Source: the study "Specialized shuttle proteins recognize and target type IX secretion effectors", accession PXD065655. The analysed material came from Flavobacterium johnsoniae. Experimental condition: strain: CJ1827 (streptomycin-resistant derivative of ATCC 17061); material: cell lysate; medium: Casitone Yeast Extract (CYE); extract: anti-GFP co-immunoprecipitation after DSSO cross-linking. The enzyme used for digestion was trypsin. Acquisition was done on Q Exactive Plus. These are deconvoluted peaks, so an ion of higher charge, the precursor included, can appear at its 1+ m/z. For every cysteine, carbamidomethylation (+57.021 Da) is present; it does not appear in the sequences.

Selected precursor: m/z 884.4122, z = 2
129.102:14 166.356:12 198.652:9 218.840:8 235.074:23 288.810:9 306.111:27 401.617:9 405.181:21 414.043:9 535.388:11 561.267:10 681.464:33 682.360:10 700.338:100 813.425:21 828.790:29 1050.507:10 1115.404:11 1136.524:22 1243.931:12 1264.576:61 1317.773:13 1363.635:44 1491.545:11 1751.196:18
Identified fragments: y7 = 700.338, y11 = 1264.576, y12 = 1363.635, b3 = 306.111, b2 = 235.074, y10 = 1136.524, b4 = 405.181, y8 = 813.425
Top candidate: M[+15.9949]SAVVQCYLPGNEGAR, probability 0.90
Mods: oxidation on M1
Chemical formula: C73H118N22O25S2
Calculated monoisotopic mass: 1766.8080 Da
Precursor error: +1.0 ppm
Species: Flavobacterium johnsoniae
Order not shown by the fragments: M1-S2, C7-Y8, P10-R16